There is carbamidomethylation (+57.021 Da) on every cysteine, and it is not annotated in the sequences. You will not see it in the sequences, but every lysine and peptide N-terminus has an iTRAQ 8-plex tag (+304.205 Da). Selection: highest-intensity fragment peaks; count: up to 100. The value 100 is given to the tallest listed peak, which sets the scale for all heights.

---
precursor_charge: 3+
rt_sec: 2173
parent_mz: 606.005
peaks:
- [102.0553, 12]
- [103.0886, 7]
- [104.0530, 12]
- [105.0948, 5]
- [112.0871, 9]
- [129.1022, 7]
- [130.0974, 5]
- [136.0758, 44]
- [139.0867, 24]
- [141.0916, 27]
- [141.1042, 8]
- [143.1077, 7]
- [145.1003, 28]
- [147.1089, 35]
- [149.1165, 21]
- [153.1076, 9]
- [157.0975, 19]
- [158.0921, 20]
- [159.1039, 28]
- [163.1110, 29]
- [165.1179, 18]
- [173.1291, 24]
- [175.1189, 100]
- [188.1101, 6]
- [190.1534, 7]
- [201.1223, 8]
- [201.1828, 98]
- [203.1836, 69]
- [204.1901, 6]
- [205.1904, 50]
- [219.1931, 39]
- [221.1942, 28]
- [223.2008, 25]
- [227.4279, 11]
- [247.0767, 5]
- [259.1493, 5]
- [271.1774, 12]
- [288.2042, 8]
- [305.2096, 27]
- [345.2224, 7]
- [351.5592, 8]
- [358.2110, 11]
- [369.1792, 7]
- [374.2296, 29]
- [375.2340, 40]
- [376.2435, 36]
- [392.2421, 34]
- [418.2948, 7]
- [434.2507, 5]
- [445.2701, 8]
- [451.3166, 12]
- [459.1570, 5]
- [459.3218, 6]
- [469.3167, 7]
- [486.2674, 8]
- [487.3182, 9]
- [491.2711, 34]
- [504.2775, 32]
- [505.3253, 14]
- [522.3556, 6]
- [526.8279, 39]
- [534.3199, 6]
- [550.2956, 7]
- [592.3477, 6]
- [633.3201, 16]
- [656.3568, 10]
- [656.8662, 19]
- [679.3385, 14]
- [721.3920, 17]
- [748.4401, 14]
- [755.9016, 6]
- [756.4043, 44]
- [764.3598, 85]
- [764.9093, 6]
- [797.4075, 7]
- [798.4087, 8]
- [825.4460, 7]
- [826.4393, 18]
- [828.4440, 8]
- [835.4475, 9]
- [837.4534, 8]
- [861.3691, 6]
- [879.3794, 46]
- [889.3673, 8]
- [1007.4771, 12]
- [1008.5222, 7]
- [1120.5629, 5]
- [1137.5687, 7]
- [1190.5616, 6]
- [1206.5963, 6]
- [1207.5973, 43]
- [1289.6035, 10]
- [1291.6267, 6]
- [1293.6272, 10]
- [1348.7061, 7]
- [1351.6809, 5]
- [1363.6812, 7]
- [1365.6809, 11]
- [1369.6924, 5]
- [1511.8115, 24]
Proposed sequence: SLKDMEESIR - 99%
Modified residues: only the fixed ones | Molecular formula: C63[13C]14H134N20[15N]2O25S | Calculated monoisotopic mass: 1815.0022 Da | Share of listed intensity explained: 37% | Cleavages seen: 9 of 9 | Order taken from the database: none
Marked peaks:
E immonium 102.06
M immonium 104.05
R-NH3 immonium 112.09
y1-NH3 158.09
y1 175.12
y2-NH3 271.18
y2 288.20
whole tag 305.21
y3-NH3 358.21
y3 375.23
b1 392.24
b3++ 469.32
y4-H2O 486.27
b2-H2O 487.32
y4 504.28
b2 505.33
b4++ 526.83
b5++ 592.35
y5 633.32
y8++ 656.36
b6++ 656.87
b7++ 721.39
b8-H2O++ 755.90
b8-NH3++ 756.40
y6 764.36
b8++ 764.91
y7-H2O 861.37
y7 879.38
b8-NH3 1511.81

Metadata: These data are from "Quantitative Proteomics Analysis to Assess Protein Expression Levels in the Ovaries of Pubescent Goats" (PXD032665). The sample comes from Capra hircus. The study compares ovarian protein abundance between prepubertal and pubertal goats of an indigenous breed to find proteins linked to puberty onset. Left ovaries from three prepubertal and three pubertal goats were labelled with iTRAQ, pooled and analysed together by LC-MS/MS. Conditions of this sample: strain: Anhui white goat; material: ovary; itraq mix: prepubertal and pubertal ovaries. The protease used was trypsin. Instrument | Q Exactive HF.